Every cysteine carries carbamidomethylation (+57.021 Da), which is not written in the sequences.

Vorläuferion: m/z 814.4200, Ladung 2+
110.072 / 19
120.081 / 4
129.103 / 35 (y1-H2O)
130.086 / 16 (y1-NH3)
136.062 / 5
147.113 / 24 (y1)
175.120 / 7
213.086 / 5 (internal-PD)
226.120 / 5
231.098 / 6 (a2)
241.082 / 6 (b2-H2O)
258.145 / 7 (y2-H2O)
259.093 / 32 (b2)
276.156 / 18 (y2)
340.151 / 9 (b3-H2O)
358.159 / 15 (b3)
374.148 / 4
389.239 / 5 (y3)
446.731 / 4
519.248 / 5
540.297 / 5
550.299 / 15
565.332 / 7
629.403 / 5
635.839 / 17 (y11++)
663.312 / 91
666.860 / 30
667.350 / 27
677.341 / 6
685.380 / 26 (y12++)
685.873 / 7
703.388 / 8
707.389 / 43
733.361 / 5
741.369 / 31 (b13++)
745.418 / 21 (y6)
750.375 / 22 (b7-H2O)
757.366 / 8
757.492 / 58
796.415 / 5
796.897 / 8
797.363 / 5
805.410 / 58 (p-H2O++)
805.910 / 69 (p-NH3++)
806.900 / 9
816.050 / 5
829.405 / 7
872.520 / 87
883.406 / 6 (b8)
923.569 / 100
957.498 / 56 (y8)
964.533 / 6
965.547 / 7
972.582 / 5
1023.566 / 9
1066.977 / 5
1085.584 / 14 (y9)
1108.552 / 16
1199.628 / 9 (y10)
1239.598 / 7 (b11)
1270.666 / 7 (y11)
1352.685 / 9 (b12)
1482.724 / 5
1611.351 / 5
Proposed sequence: EEVANKPDRAEIEK, probability 0.99
Modifications: none | Elemental formula: C68H114N20O26 | Calculated mass: 1626.8213 Da | Cleavages seen: 9 of 13 | Protein match: Telomerase-binding protein EST1A (SMG6, Q86US8)

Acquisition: organism=Homo sapiens. Conditions of this sample: material: cells; extract: HLA class I bound peptides (immunoprecipitation); fraction: SCX fraction 2. Fragment ions were generated by HCD.